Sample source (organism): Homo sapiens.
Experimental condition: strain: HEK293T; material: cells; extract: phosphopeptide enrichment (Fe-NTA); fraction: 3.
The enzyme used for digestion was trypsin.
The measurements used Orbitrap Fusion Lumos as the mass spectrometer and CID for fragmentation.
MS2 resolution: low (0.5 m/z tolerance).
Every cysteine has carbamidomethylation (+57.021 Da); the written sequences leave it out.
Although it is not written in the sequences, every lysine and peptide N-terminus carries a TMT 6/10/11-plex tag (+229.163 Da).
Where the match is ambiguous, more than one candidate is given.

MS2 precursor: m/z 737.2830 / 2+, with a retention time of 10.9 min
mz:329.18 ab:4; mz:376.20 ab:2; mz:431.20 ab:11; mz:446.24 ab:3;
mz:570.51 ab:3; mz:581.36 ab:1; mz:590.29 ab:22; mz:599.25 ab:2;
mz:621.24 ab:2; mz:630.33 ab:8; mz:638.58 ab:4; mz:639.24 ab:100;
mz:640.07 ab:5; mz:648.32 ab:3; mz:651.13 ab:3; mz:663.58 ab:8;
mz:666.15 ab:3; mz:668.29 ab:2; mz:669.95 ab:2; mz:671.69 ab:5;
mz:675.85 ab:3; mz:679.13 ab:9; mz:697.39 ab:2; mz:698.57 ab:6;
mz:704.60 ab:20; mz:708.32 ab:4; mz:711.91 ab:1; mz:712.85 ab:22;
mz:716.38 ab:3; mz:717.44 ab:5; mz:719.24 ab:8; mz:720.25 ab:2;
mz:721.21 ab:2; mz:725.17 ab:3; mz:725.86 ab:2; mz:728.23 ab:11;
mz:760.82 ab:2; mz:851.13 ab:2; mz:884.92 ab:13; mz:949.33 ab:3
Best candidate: TDALT(ph)S(ph)S(ph)PGR
Reliability: doubtful, 35%
Alternative assignments: something unlisted (leaning, 65%)
Identified fragments: y3+ (329.18), b2+ (446.24), b4+ (630.33), precursor-H2O++ (728.23)